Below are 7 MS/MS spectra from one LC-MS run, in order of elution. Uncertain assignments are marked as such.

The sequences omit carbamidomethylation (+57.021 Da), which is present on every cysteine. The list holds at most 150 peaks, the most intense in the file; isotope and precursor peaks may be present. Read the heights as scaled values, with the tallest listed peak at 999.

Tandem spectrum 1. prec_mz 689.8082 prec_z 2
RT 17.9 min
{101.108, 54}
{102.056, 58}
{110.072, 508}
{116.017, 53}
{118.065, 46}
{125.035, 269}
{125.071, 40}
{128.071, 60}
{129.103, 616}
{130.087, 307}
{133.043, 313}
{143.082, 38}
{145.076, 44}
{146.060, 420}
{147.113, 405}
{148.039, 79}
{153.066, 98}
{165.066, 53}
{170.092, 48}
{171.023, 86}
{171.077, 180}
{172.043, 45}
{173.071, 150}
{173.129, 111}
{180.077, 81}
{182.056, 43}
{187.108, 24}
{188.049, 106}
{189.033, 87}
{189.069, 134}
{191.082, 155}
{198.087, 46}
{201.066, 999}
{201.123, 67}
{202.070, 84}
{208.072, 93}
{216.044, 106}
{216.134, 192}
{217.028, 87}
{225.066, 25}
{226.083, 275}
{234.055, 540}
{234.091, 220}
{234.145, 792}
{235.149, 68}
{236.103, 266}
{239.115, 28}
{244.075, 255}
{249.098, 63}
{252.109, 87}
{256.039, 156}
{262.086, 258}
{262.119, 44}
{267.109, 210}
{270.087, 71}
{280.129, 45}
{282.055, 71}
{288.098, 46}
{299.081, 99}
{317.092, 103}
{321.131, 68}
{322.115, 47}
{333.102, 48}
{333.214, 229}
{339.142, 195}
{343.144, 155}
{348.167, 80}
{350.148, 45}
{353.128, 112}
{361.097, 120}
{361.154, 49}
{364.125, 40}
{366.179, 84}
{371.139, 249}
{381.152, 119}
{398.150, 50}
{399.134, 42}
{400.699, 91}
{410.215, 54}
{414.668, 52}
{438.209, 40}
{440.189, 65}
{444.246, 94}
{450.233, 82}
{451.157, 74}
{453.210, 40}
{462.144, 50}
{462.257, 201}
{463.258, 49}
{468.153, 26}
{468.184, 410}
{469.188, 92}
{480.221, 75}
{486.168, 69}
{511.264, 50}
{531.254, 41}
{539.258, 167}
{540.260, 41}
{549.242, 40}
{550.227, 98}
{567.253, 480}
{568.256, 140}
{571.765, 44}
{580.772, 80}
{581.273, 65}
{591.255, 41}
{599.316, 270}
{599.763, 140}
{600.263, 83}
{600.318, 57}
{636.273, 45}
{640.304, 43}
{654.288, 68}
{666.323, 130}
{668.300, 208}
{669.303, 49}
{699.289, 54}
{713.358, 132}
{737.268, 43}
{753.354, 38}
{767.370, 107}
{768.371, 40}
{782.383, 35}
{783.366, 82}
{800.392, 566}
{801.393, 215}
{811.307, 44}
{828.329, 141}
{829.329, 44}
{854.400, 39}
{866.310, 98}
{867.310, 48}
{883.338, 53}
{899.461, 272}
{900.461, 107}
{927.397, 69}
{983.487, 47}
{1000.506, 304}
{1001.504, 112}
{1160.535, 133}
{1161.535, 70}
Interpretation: not identified

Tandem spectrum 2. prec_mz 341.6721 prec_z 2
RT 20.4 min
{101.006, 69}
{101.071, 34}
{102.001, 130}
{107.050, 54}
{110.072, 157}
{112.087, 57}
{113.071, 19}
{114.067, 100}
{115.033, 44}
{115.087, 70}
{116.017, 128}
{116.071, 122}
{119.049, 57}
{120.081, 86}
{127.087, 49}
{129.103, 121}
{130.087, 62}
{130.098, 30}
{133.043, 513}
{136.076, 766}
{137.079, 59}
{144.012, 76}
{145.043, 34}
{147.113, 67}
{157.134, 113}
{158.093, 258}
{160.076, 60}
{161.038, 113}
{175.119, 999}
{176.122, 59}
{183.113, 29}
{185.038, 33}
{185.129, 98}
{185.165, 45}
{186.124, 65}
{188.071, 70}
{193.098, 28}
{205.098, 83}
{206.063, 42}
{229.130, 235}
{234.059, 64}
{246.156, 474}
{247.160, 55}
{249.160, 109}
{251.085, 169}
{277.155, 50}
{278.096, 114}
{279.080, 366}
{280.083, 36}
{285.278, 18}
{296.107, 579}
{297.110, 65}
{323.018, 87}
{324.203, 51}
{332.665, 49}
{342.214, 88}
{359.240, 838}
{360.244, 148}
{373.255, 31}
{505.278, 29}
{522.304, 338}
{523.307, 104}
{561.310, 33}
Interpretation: unknown

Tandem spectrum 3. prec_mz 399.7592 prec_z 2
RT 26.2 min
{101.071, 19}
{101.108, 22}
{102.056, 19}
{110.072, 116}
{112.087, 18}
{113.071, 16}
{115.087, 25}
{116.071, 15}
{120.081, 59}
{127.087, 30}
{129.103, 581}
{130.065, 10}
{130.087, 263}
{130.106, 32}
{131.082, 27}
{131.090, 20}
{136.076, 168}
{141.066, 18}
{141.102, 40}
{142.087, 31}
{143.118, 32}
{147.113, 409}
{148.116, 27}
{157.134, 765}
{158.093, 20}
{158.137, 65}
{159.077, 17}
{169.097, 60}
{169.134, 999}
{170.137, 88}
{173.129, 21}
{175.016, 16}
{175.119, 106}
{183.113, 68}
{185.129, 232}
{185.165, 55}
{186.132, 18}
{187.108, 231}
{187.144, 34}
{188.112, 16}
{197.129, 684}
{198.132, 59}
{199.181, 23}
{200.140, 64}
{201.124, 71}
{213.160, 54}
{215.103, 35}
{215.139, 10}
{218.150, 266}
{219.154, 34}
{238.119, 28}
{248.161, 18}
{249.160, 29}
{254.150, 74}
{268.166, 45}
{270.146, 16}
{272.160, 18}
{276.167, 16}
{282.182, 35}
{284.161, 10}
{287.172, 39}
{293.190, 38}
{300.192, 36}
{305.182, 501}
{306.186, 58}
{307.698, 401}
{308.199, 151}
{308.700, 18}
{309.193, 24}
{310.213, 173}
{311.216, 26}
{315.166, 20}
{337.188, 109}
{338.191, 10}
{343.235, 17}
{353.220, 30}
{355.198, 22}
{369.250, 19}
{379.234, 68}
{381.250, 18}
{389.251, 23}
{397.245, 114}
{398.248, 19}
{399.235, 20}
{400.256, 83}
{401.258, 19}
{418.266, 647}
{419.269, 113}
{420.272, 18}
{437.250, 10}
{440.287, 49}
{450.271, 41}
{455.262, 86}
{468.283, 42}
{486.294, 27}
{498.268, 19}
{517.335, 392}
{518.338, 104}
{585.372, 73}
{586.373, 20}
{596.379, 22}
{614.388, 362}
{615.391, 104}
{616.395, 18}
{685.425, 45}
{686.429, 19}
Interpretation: LAPVLSAK (confidence 99%)
Formula: C37H67N9O10
Monoisotopic mass: 797.5011 Da
Matched intensity: 81%
Cleavages seen: 7 of 7
Protein match: Transaldolase (TALDO1, A0A5F5PF23)
Ions assigned:
147.113: y1
218.150: y2
305.182: y3
418.266: y4
517.335: y5
614.388: y6
307.698: y6++
685.425: y7
185.129: b2
282.182: b3
381.250: b4
129.103: y1-H2O
130.087: y1-NH3
200.140: y2-H2O
201.124: y2-NH3
287.172: y3-H2O
400.256: y4-H2O
596.379: y6-H2O
157.134: a2
131.082: SA-CO internal
141.066: SA-H2O internal
141.102: AP-CO internal
159.077: SA internal
169.097: AP internal
169.134: PV-CO internal
185.165: VL-CO internal
197.129: PV internal
213.160: VL internal
254.150: LSA-H2O internal
268.166: APV internal
272.160: LSA internal
300.192: VLS internal
310.213: PVL internal
397.245: PVLS internal
468.283: PVLSA internal
101.108: immonium K
130.106: y1-H2O isotope
131.090: y1-NH3 isotope
148.116: y1 isotope
158.137: a2 isotope
170.137: PV-CO internal isotope
186.132: b2 isotope
198.132: PV internal isotope
219.154: y2 isotope
306.186: y3 isotope
308.199: y6++ isotope
308.700: y6++ 2nd isotope
311.216: PVL internal isotope
398.248: PVLS internal isotope
401.258: y4-H2O isotope
419.269: y4 isotope
420.272: y4 2nd isotope
518.338: y5 isotope
615.391: y6 isotope
616.395: y6 2nd isotope
686.429: y7 isotope

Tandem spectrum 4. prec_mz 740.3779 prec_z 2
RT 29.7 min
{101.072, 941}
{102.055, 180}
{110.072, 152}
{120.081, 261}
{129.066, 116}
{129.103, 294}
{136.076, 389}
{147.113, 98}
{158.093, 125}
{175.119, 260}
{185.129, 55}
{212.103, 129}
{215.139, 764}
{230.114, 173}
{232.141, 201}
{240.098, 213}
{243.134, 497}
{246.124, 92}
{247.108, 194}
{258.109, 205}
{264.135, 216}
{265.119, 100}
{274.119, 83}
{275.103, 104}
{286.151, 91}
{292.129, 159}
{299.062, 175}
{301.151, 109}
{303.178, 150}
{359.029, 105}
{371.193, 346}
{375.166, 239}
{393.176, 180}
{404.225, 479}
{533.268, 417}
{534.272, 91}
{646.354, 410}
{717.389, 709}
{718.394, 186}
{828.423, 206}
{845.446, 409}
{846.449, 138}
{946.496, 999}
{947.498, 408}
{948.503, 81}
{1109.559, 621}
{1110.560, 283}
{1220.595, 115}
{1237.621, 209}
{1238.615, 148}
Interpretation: LEQYTQAIETAGR (confidence 99%)
Formula: C63H102N18O23
Monoisotopic mass: 1478.7365 Da
Matched intensity: 90%
Cleavages seen: 11 of 12
Protein match: Lymphocyte specific protein 1 (LSP1, A0A9L0SA76)
Ions assigned:
175.119: y1
232.141: y2
303.178: y3
404.225: y4
533.268: y5
646.354: y6
717.389: y7
845.446: y8
946.496: y9
1109.559: y10
1237.621: y11
243.134: b2
371.193: b3
158.093: y1-NH3
286.151: y3-NH3
828.423: y8-NH3
1220.595: y11-NH3
215.139: a2
129.066: AG internal
185.129: AI internal
212.103: TQ-H2O internal
230.114: TQ internal
240.098: EQ-H2O internal
247.108: YT-H2O internal
258.109: EQ internal
264.135: QY-CO internal
265.119: YT internal
292.129: QY internal
301.151: TQA internal
375.166: QYT-H2O internal
393.176: QYT internal
101.072: immonium Q
102.055: immonium E
136.076: immonium Y
534.272: y5 isotope
718.394: y7 isotope
846.449: y8 isotope
947.498: y9 isotope
948.503: y9 2nd isotope
1110.560: y10 isotope
1238.615: y11 isotope

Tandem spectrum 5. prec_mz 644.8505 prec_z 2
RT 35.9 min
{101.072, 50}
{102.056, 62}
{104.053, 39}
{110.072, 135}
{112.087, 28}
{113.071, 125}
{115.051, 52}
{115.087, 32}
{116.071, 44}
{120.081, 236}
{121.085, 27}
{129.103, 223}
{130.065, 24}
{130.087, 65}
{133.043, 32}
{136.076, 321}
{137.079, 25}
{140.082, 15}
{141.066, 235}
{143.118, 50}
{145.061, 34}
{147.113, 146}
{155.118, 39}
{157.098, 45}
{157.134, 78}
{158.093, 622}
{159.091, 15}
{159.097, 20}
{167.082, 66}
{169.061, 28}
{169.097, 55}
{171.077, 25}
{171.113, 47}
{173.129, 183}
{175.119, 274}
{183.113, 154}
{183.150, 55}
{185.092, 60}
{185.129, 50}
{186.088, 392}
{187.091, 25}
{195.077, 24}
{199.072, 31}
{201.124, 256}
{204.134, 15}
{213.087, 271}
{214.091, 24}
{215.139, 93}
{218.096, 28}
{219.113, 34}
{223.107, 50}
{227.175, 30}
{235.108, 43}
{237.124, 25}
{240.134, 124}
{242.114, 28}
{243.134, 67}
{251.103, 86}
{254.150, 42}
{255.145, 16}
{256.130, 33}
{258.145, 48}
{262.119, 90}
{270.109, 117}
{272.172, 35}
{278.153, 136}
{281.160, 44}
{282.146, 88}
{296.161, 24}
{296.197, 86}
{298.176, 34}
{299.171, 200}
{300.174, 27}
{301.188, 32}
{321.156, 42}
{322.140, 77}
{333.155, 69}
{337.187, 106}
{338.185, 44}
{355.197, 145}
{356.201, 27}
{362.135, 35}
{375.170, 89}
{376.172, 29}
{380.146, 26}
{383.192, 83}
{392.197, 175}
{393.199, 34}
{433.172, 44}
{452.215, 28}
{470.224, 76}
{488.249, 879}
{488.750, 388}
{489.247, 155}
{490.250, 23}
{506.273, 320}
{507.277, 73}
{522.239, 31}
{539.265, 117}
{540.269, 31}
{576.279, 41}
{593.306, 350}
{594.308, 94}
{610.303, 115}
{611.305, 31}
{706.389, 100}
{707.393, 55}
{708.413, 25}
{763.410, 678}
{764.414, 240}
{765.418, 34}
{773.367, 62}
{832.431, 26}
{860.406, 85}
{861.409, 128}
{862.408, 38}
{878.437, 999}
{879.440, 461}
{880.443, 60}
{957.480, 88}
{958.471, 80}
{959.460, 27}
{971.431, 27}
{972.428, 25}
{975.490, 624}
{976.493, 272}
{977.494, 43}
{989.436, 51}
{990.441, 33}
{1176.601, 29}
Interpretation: not identified

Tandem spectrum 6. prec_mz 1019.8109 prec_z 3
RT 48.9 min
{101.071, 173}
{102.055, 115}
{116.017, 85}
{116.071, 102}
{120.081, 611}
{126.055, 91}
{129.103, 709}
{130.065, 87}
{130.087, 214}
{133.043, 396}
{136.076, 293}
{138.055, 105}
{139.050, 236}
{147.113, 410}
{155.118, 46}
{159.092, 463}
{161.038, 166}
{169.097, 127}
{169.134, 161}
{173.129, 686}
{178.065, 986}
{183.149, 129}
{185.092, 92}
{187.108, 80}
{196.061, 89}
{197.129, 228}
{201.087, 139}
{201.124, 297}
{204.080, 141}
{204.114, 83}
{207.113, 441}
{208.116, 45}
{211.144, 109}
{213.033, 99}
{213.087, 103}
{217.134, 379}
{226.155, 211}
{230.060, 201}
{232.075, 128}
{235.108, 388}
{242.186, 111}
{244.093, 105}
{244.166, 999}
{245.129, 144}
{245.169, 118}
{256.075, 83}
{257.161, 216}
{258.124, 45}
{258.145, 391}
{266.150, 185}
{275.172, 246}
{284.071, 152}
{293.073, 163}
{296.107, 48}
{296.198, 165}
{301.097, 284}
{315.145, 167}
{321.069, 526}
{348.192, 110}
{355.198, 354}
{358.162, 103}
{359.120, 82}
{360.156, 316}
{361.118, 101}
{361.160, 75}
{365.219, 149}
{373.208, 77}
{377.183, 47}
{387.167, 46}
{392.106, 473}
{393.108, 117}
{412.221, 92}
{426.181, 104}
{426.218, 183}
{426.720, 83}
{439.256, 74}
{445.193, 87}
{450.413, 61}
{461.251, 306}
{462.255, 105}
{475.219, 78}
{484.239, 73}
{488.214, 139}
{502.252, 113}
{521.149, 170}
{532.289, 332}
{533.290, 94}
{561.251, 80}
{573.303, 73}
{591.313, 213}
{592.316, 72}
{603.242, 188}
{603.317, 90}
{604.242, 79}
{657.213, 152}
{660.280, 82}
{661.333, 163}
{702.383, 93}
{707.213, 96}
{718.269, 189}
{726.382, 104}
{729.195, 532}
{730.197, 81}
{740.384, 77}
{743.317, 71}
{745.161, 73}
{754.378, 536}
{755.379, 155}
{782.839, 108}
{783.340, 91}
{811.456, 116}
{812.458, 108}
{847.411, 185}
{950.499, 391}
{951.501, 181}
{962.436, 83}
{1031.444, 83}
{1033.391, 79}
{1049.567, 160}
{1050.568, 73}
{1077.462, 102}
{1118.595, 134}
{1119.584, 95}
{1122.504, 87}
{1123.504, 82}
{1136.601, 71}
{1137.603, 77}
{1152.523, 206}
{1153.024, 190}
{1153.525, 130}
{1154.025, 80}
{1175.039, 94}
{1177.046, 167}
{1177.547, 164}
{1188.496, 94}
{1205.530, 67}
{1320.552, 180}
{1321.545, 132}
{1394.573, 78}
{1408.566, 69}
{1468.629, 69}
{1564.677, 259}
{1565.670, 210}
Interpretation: SFIKDYPVVSIEDPFDQDDWEAWQK (confidence 99%)
Formula: C142H197N31O45
Monoisotopic mass: 3056.4080 Da
Matched intensity: 47%
Cleavages seen: 19 of 24
Ions assigned:
147.113: y1
275.172: y2
461.251: y3
532.289: y4
661.333: y5
847.411: y6
962.436: y7
1077.462: y8
1205.530: y9
1320.552: y10
1564.677: y12
782.839: y12++
1152.523: y19++
235.108: b2
348.192: b3
591.313: b5
754.378: b6
426.218: b7++
950.499: b8
1049.567: b9
1136.601: b10
129.103: y1-H2O
130.087: y1-NH3
257.161: y2-H2O
258.145: y2-NH3
1188.496: y9-NH3
573.303: b5-H2O
1118.595: b10-H2O
207.113: a2
726.382: a6
296.198: PVV internal
358.162: IED internal
359.120: DQD internal
360.156: DPF internal
387.167: WEA internal
445.193: SIED internal
475.219: DYPV internal
488.214: PFDQ internal
603.242: PFDQD internal
718.269: PFDQDD internal
101.071: immonium Q
102.055: immonium E
120.081: immonium F
136.076: immonium Y
159.092: immonium W
208.116: a2 isotope
361.160: DPF internal isotope
426.720: b7++ isotope
462.255: y3 isotope
533.290: y4 isotope
592.316: b5 isotope
604.242: PFDQD internal isotope
755.379: b6 isotope
783.340: y12++ isotope
951.501: b8 isotope
1050.568: b9 isotope
1137.603: b10 isotope
1153.024: y19++ isotope
1153.525: y19++ 2nd isotope
1154.025: y19++ 3rd isotope
1321.545: y10 isotope
1565.670: y12 isotope

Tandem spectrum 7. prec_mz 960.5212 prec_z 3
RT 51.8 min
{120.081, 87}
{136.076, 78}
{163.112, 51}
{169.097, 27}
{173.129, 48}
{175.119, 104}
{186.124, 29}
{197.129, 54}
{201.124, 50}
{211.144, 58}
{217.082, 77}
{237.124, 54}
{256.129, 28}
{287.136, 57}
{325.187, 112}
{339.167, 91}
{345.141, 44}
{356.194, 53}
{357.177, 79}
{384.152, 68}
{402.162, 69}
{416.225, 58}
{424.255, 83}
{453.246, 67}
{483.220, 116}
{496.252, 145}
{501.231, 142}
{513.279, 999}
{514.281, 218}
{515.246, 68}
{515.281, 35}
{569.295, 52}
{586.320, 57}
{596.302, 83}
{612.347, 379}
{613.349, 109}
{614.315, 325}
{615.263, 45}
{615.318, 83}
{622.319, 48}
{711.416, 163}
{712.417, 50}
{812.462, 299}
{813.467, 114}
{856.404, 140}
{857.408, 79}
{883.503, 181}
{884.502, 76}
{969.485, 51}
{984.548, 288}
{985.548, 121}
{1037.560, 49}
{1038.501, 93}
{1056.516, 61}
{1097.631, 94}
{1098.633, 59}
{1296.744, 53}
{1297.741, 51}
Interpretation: VGSAADIPINVSETDLSLLTATVVPPSGR (confidence 90%)
Formula: C125H211N33O44
Monoisotopic mass: 2878.5288 Da
Matched intensity: 78%
Cleavages seen: 12 of 28
Protein match: Filamin A (FLNA, F7BH02)
Ions assigned:
175.119: y1
416.225: y4
513.279: y5
612.347: y6
711.416: y7
812.462: y8
883.503: y9
984.548: y10
1097.631: y11
501.231: b6
614.315: b7
1037.560: b11
496.252: y5-NH3
483.220: b6-H2O
596.302: b7-H2O
586.320: a7
173.129: LS-CO internal
197.129: VP internal
201.124: LS internal
211.144: IP internal
217.082: SE internal
287.136: GSAA internal
325.187: PIN internal
339.167: PPSG internal
345.141: SAAD internal
424.255: PINV internal
514.281: y5 isotope
515.281: y5 2nd isotope
613.349: y6 isotope
615.318: b7 isotope
712.417: y7 isotope
813.467: y8 isotope
884.502: y9 isotope
985.548: y10 isotope
1098.633: y11 isotope

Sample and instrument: Sampled organism(s): Equus caballus. Synovial fluid from horses with varying osteoarthritis severity was analysed by label-free proteomics, both native and after ProteoMiner depletion. The study aims to find protein markers that stratify osteoarthritis severity. Synovial fluid treated with hyaluronidase and filtered; native or ProteoMiner-depleted; trypsin (plus Lys-C for depleted) digestion; nanoLC Q Exactive, 60, 90 or 120 min gradients. Sample conditions: material: synovial fluid; extract: native (no depletion). Proteolysis: trypsin. Instrument used: Q Exactive.